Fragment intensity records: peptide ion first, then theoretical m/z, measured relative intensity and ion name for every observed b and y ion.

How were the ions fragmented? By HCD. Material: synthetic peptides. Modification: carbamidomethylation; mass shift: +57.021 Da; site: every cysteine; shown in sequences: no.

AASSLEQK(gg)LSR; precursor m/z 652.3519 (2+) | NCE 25
BEGIN PEAKS
143.08/140 b2
175.12/150 y1
230.11/110 b3
262.15/360 y2
317.15/80 b4
375.24/250 y3
430.23/110 b5
437.74/30 y6++
494.28/130 y7++
537.80/310 y8++
559.27/80 b6
581.31/1000 y9++
616.83/210 y10++
617.37/320 y4
687.33/80 b7
745.43/530 y5
874.47/970 y6
929.47/140 b8
987.56/320 y7
1042.55/170 b9
1074.59/210 y8
1129.58/90 b10
1161.62/230 y9
END PEAKS

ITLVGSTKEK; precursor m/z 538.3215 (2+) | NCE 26
BEGIN PEAKS
147.11/60 y1
215.14/470 b2
276.16/30 y2
328.22/150 b3
374.71/50 y7++
404.25/20 y3
427.29/110 b4
431.26/550 y8++
481.78/490 y9++
484.31/20 b5
505.30/20 y4
592.33/90 y5
649.35/1000 y6
748.42/650 y7
800.49/10 b8
861.50/710 y8
929.53/50 b9
962.55/190 y9
END PEAKS

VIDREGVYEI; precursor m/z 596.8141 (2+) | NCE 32
BEGIN PEAKS
132.10/300 y1
213.16/60 b2
261.14/50 y2
385.21/20 b7++
424.21/40 y3
484.29/60 b4
613.33/50 b5
670.35/210 b6
769.42/1000 b7
865.44/50 y7
932.48/750 b8
980.47/340 y8
1061.53/460 b9
1093.55/70 y9
END PEAKS

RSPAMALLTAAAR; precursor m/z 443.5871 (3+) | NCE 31
BEGIN PEAKS
175.12/120 y1
245.14/20 y5++
246.16/40 y2
272.14/30 b5++
307.66/100 b6++
317.19/180 y3
364.20/30 b7++
388.23/380 y4
412.23/230 b4
471.27/50 b9++
489.28/1000 y5
543.27/370 b5
602.36/470 y6
614.31/870 b6
715.45/100 y7
727.39/590 b7
786.48/40 y8
840.48/60 b8
END PEAKS

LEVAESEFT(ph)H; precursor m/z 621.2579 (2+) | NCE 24
BEGIN PEAKS
156.08/20 y1
243.13/1000 b2
337.09/20 y2
342.20/250 b3
413.24/90 b4
450.66/10 y7++
484.16/30 y3
500.19/140 y8++
542.28/50 b5
564.72/20 y9++
613.20/30 y4
700.23/270 y5
829.28/220 y6
900.31/580 y7
999.38/700 y8
1128.42/60 y9
END PEAKS

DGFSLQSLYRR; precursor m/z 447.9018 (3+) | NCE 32
BEGIN PEAKS
173.06/40 b2
175.12/80 y1
320.12/10 b3
347.70/40 y5++
411.73/130 y6++
468.27/230 y7++
494.28/20 y3
511.79/1000 y8++
585.32/210 y9++
613.84/70 y10++
694.40/20 y5
822.46/10 y6
END PEAKS